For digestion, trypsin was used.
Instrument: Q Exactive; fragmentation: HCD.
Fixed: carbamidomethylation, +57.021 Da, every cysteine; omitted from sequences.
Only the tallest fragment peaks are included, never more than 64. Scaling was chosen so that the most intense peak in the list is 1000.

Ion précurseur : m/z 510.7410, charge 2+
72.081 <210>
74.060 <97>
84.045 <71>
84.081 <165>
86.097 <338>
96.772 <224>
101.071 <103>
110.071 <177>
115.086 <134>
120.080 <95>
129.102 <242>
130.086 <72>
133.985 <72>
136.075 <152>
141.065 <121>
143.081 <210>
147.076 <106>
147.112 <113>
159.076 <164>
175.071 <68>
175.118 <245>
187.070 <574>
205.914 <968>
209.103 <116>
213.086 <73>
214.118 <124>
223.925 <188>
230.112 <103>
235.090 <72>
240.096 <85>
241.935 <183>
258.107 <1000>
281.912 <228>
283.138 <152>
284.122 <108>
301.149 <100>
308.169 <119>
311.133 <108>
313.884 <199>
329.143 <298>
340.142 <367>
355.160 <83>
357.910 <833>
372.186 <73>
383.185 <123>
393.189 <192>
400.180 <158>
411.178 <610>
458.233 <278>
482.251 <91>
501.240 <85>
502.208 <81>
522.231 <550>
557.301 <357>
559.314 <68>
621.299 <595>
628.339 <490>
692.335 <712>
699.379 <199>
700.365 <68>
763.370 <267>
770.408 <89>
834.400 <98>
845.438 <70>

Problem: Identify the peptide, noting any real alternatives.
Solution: ADAAAVEAM(+15.99)R
Certainty: very high

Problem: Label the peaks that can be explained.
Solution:
| m/z | ion |
|---|---|
| 72.08 | immonium V |
| 84.05 | immonium E-H2O |
| 159.08 | a2 |
| 175.12 | y1 |
| 187.07 | b2 |
| 214.12 | AAA internal |
| 230.11 | a3 |
| 240.10 | b3-H2O |
| 258.11 | b3 |
| 301.15 | a4 |
| 311.13 | b4-H2O |
| 329.14 | b4 |
| 372.19 | a5 |
| 393.19 | y3 |
| 400.18 | b5 |
| 458.23 | y4-CH4SO |
| 522.23 | y4 |
| 557.30 | y5-CH4SO |
| 621.30 | y5 |
| 628.34 | y6-CH4SO |
| 692.34 | y6 |
| 699.38 | y7-CH4SO |
| 763.37 | y7 |
| 770.41 | y8-CH4SO |

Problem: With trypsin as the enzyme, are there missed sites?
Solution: Zero missed sites.